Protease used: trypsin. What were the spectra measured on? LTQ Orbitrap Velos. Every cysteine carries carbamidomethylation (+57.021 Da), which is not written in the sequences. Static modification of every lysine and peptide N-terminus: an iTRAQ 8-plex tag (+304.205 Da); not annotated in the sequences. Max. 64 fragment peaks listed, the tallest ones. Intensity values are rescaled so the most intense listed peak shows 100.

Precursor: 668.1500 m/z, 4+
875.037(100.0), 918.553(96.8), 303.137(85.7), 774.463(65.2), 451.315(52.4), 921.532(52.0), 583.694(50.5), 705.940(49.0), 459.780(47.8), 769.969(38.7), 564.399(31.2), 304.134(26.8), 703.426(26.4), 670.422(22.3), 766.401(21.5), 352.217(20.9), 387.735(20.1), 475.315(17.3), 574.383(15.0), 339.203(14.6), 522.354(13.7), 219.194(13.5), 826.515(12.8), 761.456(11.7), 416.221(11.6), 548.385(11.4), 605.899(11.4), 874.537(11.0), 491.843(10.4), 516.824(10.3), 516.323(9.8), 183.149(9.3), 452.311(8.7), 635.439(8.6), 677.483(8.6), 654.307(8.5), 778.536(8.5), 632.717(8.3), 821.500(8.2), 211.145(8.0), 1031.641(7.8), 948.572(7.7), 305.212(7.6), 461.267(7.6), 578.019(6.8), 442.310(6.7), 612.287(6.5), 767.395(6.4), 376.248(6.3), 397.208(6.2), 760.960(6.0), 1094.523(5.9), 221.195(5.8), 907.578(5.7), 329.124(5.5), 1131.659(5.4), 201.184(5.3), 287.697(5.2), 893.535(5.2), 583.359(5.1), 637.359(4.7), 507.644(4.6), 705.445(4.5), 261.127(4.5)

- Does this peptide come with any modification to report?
  Nope.

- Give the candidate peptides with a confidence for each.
  1) AVVEAFPLQAEDIVKK (confident)

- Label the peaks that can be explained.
  y(10)^2 = 875.04 | b(5) = 774.46 | y(1) = 451.32 | b(6) = 921.53 | y(10)^3 = 583.69 | y(7)^2 = 705.94 | y(8)^2 = 769.97 | b(4) = 703.43 | y(6)^2 = 670.42 | b(2) = 475.32 | b(3) = 574.38 | int(PLQ) = 339.20 | y(9)^2 = 826.52 | y(8)-NH3^2 = 761.46 | y(4)^2 = 548.39 | y(5)^2 = 605.90 | y(3)^2 = 491.84 | int(PL-CO) = 183.15 | int(PLQAED) = 654.31 | y(11)^3 = 632.72 | int(PL) = 211.15 | y(11)^2 = 948.57 | tag ion = 305.21 | y(2)^2 = 442.31 | b(1) = 376.25 | y(8)-H2O^2 = 760.96 | b(8) = 1131.66 | a(6) = 893.54

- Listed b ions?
  b1, b2, b3, b4, b5, b6 and b8.

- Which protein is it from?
  DUF4168 domain-containing protein (PHATRDRAFT_43124, B7FQQ3), residues 250 to 265.

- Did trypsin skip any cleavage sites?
  The enzyme failed to cut after K15, giving a count of 1.